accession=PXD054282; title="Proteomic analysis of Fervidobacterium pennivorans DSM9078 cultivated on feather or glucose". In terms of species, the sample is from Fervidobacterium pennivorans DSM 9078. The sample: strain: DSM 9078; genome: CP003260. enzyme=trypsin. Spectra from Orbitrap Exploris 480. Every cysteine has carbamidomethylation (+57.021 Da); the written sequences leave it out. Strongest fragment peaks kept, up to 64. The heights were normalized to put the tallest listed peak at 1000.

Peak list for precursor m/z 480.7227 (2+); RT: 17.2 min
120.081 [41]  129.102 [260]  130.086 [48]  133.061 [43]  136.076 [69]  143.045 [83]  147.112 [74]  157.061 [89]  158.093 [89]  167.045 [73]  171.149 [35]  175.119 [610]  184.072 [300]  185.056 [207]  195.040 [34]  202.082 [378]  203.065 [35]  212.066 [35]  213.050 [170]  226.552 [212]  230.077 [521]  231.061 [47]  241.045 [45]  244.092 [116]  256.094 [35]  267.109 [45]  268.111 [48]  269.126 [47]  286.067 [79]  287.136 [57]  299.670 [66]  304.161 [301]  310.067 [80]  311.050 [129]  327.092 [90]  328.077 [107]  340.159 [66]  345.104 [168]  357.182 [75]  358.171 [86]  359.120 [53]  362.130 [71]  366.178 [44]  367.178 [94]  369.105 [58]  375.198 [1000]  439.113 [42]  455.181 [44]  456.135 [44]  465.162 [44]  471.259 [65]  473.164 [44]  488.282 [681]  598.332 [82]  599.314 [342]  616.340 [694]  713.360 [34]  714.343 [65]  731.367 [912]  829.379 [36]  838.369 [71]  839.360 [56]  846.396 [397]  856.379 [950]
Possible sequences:
1) NDDQLAER, probability 99%
Modified residues: none
Molecular formula: C37H61N13O17
Matched intensity: 66%
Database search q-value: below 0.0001
From protein: PLP-dependent enzyme possibly involved in cell wall biogenesis (Ferpe_0596, H9UB33)
Organism: Fervidobacterium pennivorans
Ion assignments: y1-NH3 = 158.093, y1 = 175.119, a2 = 202.082, internal DD-CO = 203.065, b2-H2O = 212.066, b2-NH3 = 213.050, b2 = 230.077, internal DD = 231.061, internal DQ = 244.092, y2-NH3 = 287.136, y5-H2O²⁺ = 299.670, y2 = 304.161, b3-H2O = 327.092, b3-NH3 = 328.077, b3 = 345.104, y3-NH3 = 358.171, internal DDQ = 359.120, y3 = 375.198, b4-NH3 = 456.135, y4-NH3 = 471.259, b4 = 473.164, y4 = 488.282, y5-H2O = 598.332, y5-NH3 = 599.314, y5 = 616.340, y6-H2O = 713.360, y6-NH3 = 714.343, y6 = 731.367, y7 = 846.396